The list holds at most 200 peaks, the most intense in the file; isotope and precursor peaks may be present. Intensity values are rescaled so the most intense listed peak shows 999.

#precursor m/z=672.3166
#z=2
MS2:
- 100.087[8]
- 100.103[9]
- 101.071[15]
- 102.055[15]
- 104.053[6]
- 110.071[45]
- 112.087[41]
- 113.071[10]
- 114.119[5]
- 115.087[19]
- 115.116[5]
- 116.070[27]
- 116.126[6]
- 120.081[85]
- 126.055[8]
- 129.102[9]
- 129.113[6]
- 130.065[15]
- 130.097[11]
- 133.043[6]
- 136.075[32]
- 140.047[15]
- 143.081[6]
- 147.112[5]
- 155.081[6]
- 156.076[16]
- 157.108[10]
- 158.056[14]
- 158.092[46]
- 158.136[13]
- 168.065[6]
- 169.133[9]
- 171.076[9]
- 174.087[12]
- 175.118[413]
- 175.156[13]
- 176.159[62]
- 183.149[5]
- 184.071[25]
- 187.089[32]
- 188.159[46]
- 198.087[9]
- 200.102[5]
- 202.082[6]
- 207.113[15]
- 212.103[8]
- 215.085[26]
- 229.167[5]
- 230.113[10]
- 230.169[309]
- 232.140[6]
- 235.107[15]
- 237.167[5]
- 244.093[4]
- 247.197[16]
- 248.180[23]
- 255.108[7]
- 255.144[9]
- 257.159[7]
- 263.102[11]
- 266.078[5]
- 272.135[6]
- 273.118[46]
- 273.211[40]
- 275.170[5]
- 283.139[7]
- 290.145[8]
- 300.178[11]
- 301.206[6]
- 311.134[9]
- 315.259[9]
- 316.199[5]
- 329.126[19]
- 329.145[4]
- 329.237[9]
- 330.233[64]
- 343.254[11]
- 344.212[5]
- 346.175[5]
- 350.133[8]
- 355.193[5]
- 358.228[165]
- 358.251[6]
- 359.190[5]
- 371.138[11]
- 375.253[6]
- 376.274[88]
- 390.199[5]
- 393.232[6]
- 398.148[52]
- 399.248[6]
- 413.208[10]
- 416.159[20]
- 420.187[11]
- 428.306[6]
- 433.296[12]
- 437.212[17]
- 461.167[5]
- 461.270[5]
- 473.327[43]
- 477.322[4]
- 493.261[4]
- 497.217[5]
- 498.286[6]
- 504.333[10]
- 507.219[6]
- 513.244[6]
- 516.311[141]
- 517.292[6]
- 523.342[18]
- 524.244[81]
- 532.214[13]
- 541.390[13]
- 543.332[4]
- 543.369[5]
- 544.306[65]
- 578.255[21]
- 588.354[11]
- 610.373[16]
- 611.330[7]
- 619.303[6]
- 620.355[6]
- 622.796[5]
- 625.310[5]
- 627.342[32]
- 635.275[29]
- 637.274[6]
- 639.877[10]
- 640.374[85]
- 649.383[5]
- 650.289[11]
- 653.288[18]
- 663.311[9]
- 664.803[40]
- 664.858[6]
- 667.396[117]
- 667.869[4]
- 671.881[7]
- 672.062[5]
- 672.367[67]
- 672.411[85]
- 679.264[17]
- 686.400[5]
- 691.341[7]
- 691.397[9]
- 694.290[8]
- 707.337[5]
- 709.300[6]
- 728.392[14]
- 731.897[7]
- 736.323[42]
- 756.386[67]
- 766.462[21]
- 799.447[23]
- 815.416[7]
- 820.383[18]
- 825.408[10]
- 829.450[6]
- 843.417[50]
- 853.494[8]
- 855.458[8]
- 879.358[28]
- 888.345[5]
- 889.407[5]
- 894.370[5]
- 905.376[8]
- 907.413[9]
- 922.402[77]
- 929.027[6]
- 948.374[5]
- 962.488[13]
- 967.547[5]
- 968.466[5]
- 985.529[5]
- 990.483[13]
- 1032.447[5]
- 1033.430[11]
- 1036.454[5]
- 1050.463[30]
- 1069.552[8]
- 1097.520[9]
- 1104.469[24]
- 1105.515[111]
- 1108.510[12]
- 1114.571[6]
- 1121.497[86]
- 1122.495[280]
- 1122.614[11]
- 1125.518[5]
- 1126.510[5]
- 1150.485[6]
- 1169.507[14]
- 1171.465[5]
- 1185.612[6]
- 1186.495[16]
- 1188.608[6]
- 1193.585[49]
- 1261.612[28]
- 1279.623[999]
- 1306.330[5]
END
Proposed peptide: [+229.1629]-QWM[+15.9949]ESFDR [0.99]
Modified residues: a TMT 6/10/11-plex tag on the N-terminus and oxidation on M3
Chemical formula: C56[13C]4H87N14[15N]O18S
Intensity explained: 36%
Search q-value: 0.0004
From protein: Uncharacterized protein (NEMVEDRAFT_v1g232537, A7S0N9)
Protein positions: 50-57
Species: Nematostella vectensis
Measured neutral mass: 1342.619 Da
Order taken from the database: none
Interpreted peaks: Q immonium (101.071) | E immonium (102.055) | M immonium (104.053) | R-NH3 immonium (112.087) | F immonium (120.081) | R immonium (129.113) | y1-H2O (157.108) | y1-NH3 (158.092) | y1 (175.118) | tag ion (230.169) | y2-H2O (272.135) | y2-NH3 (273.118) | y2 (290.145) | a1 (330.233) | SFD internal (350.133) | b1 (358.228) | y3-NH3 (420.187) | y3 (437.212) | y4-NH3 (507.219) | a2 (516.311) | y4 (524.244) | b2 (544.306) | b3-CH4SO (627.342) | y5-H2O (635.275) | y5 (653.288) | parent-H2O²⁺ (663.311) | b3 (691.341) | y6-CH4SO (736.323) | b4-CH4SO (756.386) | b4 (820.383) | b5-CH4SO (843.417) | b5-H2O (889.407) | b5 (907.413) | y7-CH4SO (922.402) | b6-CH4SO (990.483) | b7-CH4SO (1105.515) | b7 (1169.507)

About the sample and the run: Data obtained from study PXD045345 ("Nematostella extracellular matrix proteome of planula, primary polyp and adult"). This sample is of Nematostella vectensis origin. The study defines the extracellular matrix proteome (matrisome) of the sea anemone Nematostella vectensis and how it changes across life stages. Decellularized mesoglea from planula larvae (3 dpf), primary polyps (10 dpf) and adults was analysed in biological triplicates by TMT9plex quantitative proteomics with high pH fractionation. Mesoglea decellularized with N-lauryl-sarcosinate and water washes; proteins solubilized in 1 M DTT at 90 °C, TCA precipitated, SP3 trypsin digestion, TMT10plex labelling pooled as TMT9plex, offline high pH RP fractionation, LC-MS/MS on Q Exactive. Sample conditions: material: decellularized mesoglea (extracellular matrix). Enzymatic digestion was performed using trypsin. MS/MS acquired on Q Exactive.